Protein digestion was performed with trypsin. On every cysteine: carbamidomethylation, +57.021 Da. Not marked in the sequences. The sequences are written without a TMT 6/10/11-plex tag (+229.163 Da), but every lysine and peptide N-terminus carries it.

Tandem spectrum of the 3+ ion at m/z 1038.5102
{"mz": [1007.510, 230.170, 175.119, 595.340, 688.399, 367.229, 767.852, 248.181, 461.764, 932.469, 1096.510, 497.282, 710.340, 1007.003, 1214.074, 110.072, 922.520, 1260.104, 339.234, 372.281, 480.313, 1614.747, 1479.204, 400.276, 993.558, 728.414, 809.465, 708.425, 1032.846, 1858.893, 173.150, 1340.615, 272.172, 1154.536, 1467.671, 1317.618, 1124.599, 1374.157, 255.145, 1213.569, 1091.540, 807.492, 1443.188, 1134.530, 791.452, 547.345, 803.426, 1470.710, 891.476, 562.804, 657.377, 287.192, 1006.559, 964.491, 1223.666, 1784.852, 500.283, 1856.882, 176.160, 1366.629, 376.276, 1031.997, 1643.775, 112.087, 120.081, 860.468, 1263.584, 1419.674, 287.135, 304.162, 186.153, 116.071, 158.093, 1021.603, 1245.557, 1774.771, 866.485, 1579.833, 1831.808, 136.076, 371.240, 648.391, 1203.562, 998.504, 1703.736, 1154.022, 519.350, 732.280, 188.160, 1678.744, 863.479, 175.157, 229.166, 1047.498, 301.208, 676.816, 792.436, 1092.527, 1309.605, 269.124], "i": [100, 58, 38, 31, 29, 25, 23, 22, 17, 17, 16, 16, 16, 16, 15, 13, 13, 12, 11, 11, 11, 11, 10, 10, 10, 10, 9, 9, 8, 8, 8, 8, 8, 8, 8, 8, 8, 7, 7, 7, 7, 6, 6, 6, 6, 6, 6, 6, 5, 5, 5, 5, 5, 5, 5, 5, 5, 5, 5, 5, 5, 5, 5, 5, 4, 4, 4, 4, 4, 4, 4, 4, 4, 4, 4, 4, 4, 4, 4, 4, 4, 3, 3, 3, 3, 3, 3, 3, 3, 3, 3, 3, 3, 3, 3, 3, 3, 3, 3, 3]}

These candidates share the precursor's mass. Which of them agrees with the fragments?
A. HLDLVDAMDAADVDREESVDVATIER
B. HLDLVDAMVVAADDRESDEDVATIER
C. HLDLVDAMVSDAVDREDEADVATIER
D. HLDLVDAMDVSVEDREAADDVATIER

HLDLVDAMVVAADDRESDEDVATIER, listed as B.

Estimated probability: 99%
Annotated peaks: 110.072 = imm(H); 112.087 = imm(R-NH3); 158.093 = y1-NH3; 175.119 = y1; 230.170 = whole tag; 287.135 = y2-NH3; 304.162 = y2; 339.234 = a1; 367.229 = b1; 461.764 = b6++; 480.313 = b2; 497.282 = b7++; 500.283 = y4-H2O; 562.804 = b8++; 595.340 = b3; 688.399 = y6; 708.425 = b4; 710.340 = y12++; 767.852 = y13++; 803.426 = y7; 807.492 = b5; 922.520 = b6; 932.469 = y8; 993.558 = b7; 1032.846 = p-NH3+++; 1047.498 = y9; 1091.540 = b18++; 1096.510 = y20++; 1124.599 = b8; 1134.530 = y10; 1154.022 = y21++; 1203.562 = y22++; 1213.569 = b20++; 1214.074 = b20++ isotope; 1223.666 = b9; 1245.557 = y11-H2O; 1260.104 = y23++; 1317.618 = y24++; 1374.157 = y25++; 1419.674 = y12; 1579.833 = b13; 1703.736 = y15-NH3; 1774.771 = y16-NH3
Further peaks fit a co-eluting peptide: GIFTM[Oxidation]EFSQYEEVPR/2 at m/z 1039.51, with 272.172 = y2; 371.240 = y3; 400.276 = b2; 547.345 = b3; 648.391 = b4; 1678.744 = y13